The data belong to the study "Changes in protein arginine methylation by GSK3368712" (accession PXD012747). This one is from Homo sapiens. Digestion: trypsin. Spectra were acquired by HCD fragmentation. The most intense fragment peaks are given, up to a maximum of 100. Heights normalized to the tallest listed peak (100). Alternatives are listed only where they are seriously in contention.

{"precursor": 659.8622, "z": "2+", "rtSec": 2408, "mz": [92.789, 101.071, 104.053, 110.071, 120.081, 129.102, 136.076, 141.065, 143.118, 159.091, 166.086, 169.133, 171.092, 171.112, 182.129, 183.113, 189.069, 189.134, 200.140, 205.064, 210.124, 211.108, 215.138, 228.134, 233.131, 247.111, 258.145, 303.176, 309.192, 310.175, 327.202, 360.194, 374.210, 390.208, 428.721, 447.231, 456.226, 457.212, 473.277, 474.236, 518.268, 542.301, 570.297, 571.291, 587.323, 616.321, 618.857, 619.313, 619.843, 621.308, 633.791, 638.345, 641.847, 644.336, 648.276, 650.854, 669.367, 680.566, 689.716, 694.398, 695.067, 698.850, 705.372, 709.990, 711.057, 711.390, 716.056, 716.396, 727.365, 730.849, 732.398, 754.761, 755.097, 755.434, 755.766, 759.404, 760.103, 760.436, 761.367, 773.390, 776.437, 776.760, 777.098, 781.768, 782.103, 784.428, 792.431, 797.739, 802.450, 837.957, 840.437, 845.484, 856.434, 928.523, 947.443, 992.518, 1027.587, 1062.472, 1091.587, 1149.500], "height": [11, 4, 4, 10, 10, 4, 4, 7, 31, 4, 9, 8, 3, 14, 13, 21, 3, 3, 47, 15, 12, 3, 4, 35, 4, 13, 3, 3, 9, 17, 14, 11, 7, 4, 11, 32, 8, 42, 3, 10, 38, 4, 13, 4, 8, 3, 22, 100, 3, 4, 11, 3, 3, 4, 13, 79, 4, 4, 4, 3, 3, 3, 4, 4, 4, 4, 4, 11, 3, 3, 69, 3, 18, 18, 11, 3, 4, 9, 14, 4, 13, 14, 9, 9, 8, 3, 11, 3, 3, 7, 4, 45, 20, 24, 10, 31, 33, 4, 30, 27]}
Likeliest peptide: QVVM(+15.99)LLTAGSGGR(+14.02)
Certainty: very high
PTMs: oxidation on M4 and methylation on R13; Elemental formula: C55H99N17O18S; Precursor error: +1.8 ppm; Matched intensity: 59%; Bonds covered: 10 of 12; Organism: Homo sapiens; Observed mass: 1317.710 Da; Residues whose order the peaks leave open: Q1-V2
Peak annotations:
189.13	y1
303.18	y3
390.21	y4
447.23	y5
518.27	y6
619.31	y7
732.40	y8
845.48	y9
992.52	y10
1091.59	y11
228.13	b2
327.20	b3
474.24	b4
587.32	b5
928.52	y10-64
1027.59	y11-64
210.12	b2-18
211.11	b2-17
309.19	b3-18
310.18	b3-17
456.23	b4-18
457.21	b4-17
570.30	b5-17
784.43	b7-17
101.07	a1
200.14	a2
650.85	prec-18(2+)
215.14	internal LT
247.11	internal VM(+15.99)
360.19	internal VM(+15.99)L
374.21	internal M(+15.99)LL
473.28	internal VM(+15.99)LL
104.05	imm(M)